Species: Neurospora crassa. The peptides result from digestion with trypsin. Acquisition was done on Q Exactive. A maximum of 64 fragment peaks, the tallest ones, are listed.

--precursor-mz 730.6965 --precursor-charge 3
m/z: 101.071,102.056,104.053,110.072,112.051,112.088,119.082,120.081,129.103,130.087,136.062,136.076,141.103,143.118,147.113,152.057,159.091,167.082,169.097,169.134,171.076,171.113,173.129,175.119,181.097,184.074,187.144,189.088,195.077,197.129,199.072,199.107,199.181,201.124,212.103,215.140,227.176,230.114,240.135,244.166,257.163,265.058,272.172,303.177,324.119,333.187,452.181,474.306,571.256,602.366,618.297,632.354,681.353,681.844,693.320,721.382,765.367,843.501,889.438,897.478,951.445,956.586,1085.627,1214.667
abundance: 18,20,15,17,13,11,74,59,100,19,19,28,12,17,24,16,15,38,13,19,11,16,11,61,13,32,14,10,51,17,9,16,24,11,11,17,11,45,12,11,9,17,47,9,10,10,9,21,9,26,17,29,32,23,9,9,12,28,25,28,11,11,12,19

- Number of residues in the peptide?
  Number of residues: 18.

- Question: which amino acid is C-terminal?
  R = arginine.

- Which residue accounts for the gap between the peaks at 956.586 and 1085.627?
  A difference of 129.041 is observed; it matches glutamate (E), residue mass 129.043.

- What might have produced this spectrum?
  TQPS[+79.9663]PEQKEEILQQSIVR (confidence 98%)

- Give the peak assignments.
  175.119 (y(1)); 474.306 (y(4)); 602.366 (y(5)); 843.501 (y(7)); 956.586 (y(8)); 1085.627 (y(9)); 1214.667 (y(10)); 230.114 (b(2)); 257.163 (y(2)-NH3); 212.103 (b(2)-H2O); 681.844 (b(12)-H3PO4++); 101.071 (imm. Q); 102.056 (imm. E); 112.088 (imm. R-NH3)

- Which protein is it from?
  AT hook domain-containing protein (NCU01623, Q1K556), residues 171 to 188.

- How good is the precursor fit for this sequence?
  The calculated m/z is 730.6983, so the error is -2.4 ppm.

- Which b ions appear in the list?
  b2.

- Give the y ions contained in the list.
  y1, y4, y5, y7, y8, y9 and y10.